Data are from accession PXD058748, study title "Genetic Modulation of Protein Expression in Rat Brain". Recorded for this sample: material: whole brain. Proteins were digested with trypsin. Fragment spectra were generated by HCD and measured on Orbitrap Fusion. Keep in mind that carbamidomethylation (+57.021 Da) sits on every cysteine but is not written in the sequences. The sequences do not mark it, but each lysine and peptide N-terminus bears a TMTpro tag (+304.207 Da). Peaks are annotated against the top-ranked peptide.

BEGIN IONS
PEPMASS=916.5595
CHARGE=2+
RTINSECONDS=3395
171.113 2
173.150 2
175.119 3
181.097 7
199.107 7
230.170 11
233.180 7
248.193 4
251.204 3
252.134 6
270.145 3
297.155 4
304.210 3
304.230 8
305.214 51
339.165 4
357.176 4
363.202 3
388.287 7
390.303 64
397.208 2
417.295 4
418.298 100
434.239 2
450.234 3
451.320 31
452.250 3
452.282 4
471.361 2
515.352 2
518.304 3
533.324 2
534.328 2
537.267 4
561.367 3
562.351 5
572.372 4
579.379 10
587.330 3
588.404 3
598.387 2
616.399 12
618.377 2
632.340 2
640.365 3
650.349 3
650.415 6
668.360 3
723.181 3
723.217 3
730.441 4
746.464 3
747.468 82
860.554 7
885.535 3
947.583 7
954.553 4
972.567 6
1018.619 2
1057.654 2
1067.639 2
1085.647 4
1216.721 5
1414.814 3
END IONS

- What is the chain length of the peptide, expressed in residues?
  12 residues long.

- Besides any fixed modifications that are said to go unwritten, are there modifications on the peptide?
  Negative.

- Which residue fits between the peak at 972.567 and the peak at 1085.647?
  Difference 113.080, in line with leucine or isoleucine (L/I) (residue mass 113.084).

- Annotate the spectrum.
  b1 at 418.298, y4 at 747.468, a1 at 390.303, whole tag at 305.214, y1 at 451.320, b3 at 616.399, y2 at 579.379, y5 at 860.554, PT-H2O internal at 181.097, y6 at 947.583, PT internal at 199.107, PTA-H2O internal at 252.134, b7 at 972.567, y3 at 650.415, y9 at 1216.721, y2-NH3 at 562.351, y4-NH3 at 730.441, b7-H2O at 954.553, PTAS internal at 357.176, PAQ internal at 297.155, b8 at 1085.647, y11 at 1414.814, y2-H2O at 561.367, PTA internal at 270.145, a3 at 588.404, b6 at 885.535, b8-H2O at 1067.639, PT-CO internal at 171.113, y7 at 1018.619, a8 at 1057.654, b3-H2O at 598.387, b2 at 515.352, PTPT internal at 397.208

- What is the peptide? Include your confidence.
  LPTPTASLPAQK
Confidence in the match: very high, 99%
Runners-up: -

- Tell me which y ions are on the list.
  y1, y2, y3, y4, y5, y6, y7, y9 and y11.